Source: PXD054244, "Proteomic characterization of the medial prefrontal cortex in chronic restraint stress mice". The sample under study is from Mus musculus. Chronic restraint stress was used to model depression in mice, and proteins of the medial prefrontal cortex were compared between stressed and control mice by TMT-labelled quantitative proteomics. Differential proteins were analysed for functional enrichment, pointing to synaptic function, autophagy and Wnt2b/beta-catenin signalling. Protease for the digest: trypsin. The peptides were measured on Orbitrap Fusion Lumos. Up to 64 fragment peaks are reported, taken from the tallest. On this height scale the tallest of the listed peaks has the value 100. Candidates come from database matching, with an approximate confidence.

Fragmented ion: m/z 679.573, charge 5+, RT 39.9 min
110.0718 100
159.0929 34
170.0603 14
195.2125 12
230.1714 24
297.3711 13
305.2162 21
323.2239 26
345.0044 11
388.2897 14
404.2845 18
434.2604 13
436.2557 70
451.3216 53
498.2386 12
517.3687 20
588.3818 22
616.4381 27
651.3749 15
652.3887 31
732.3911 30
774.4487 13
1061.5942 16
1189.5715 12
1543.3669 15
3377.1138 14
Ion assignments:
mz,ion
451.3216,y1
588.3818,y2
404.2845,b1
517.3687,b2
616.4381,b3
1061.5942,b8
110.0718,imm H
159.0929,imm W
305.2162,cleaved tag
Call: (tmtpro)-VLVMEGAGHPC(cam)YLDK(tmtpro)PDEWHK(tmtpro)
Probability: 90%
Alternative assignments: none found
Elemental formula: C135[13C]21H240N32[15N]6O41S2 | Calculated mass: 3392.7831 Da | Bond coverage: 6 of 20 | Source protein: Putative protein-lysine deacylase ABHD14B (Abhd14b, Q8VCR7) | Residues: 180-200 | Observed mass: 3392.829 Da | Order not shown by the fragments: M4-G8, H9-W19